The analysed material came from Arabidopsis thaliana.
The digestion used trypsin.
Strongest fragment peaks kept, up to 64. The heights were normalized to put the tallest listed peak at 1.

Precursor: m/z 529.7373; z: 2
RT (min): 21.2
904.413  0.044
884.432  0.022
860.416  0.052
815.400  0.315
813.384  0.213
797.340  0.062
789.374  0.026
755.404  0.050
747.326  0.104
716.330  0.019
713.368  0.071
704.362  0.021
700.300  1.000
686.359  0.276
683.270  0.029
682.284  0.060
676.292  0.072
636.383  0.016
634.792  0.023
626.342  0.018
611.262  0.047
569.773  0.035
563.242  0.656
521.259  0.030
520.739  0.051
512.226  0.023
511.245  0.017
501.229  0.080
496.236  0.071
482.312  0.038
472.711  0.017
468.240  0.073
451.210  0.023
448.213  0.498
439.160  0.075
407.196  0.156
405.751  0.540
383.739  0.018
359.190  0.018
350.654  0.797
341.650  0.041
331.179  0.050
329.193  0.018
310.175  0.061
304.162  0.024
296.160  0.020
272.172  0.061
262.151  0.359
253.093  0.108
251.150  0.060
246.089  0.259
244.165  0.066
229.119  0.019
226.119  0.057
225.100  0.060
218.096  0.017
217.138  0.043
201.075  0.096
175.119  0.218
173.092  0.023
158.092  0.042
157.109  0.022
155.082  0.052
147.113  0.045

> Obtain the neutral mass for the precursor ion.
1057.460 Da = 2 × (m/z − 1.00728).

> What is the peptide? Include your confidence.
GGMIHDGESR
Confidence: secure, 99%
Also possible: none found

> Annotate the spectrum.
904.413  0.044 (unknown)
884.432  0.022 (unknown)
860.416  0.052 (unknown)
815.400  0.315 (unknown)
813.384  0.213 (y7)
797.340  0.062 (unknown)
789.374  0.026 (unknown)
755.404  0.050 (unknown)
747.326  0.104 (unknown)
716.330  0.019 (unknown)
713.368  0.071 (unknown)
704.362  0.021 (unknown)
700.300  1.000 (y6)
686.359  0.276 (unknown)
683.270  0.029 (y6-NH3)
682.284  0.060 (y6-H2O)
676.292  0.072 (unknown)
636.383  0.016 (unknown)
634.792  0.023 (unknown)
626.342  0.018 (unknown)
611.262  0.047 (b6)
569.773  0.035 (unknown)
563.242  0.656 (y5)
521.259  0.030 (unknown)
520.739  0.051 (parent-H2O++)
512.226  0.023 (unknown)
511.245  0.017 (unknown)
501.229  0.080 (y9++)
496.236  0.071 (b5)
482.312  0.038 (unknown)
472.711  0.017 (y8++)
468.240  0.073 (a5)
451.210  0.023 (unknown)
448.213  0.498 (y4)
439.160  0.075 (int(HDGE))
407.196  0.156 (y7++)
405.751  0.540 (unknown)
383.739  0.018 (unknown)
359.190  0.018 (unknown)
350.654  0.797 (y6++)
341.650  0.041 (y6-H2O++)
331.179  0.050 (unknown)
329.193  0.018 (unknown)
310.175  0.061 (unknown)
304.162  0.024 (unknown)
296.160  0.020 (unknown)
272.172  0.061 (unknown)
262.151  0.359 (y2)
253.093  0.108 (int(HD))
251.150  0.060 (int(IH))
246.089  0.259 (b3)
244.165  0.066 (unknown)
229.119  0.019 (unknown)
226.119  0.057 (unknown)
225.100  0.060 (int(HD-CO))
218.096  0.017 (a3)
217.138  0.043 (unknown)
201.075  0.096 (unknown)
175.119  0.218 (y1)
173.092  0.023 (unknown)
158.092  0.042 (y1-NH3)
157.109  0.022 (y1-H2O)
155.082  0.052 (unknown)
147.113  0.045 (unknown)